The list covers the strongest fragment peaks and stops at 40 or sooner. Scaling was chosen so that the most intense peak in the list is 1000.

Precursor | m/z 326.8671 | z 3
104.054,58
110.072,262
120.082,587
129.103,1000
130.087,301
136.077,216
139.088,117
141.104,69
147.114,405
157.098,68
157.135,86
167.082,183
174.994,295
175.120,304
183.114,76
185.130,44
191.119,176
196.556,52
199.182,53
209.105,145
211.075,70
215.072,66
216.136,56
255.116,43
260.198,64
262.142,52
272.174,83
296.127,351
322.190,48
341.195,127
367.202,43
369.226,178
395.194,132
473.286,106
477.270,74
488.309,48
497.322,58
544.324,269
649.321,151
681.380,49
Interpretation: IIAHAAINR, probability 98%
Monoisotopic mass: 977.5770 Da | Precursor error: +2.5 ppm | Matched intensity: 18% | Backbone bonds with an ion: 4 of 8 | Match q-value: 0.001 | Observed mass: 977.579 Da | Order taken from the database: I1-A3, A6-N8
Explained peaks: 110.072: immonium H; 175.120: y(1); 199.182: a(2); 341.195: y(6)++; 473.286: y(4); 544.324: y(5); 681.380: y(6)

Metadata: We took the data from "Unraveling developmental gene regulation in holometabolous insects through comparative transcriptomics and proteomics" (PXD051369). Species: Bombyx mori. Conditions of this sample: material: whole animal; time: egg, freshly laid (white); stage: egg. Enzyme: trypsin. Mass spectrometer: Orbitrap Exploris 480. Fragmentation method: HCD.